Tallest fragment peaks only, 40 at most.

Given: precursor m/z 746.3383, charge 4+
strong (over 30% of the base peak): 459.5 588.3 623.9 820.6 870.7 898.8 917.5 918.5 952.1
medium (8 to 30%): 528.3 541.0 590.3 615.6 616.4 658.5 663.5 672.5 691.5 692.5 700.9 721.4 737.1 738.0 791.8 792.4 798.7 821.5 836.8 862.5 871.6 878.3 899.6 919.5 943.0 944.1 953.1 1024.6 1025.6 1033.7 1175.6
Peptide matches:
  C(+57.02)EGENPADKDNIGPIEYYPQGGFHFK | high, 90%
PTMs: carbamidomethylation on C1; Molecular formula: C133H188N34O43S; Calculated monoisotopic mass: 2981.3290 Da; Share of listed intensity explained: 61%; Neutral mass: 2981.324 Da; Order not shown by the fragments: C1-E2, G3-E4, P6-I12, P14-E16, P19-Q20, G21-K26
Peak annotations: 459.5: y8++ | 541.0: y9++ | 590.3: b5 | 672.5: b12++ | 692.5: y6 | 700.9: b13++ | 798.7: y21+++ | 820.6: y7 or y14++ | 836.8: y22+++ | 870.7: b16++ | 898.8: y24+++ | 917.5: y8 | 918.5: y8 isotope | 943.0: b17-H2O++ | 952.1: b17++ | 1024.6: b18-H2O++ | 1033.7: b18++

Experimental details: The sample analysed here came from Magallana gigas. Conditions of this sample: material: gill mitochondria; extract: phosphoprotein-enriched mitochondrial proteins. Peptides were produced with trypsin as the protease. Fragment m/z values are accurate only to about 0.5.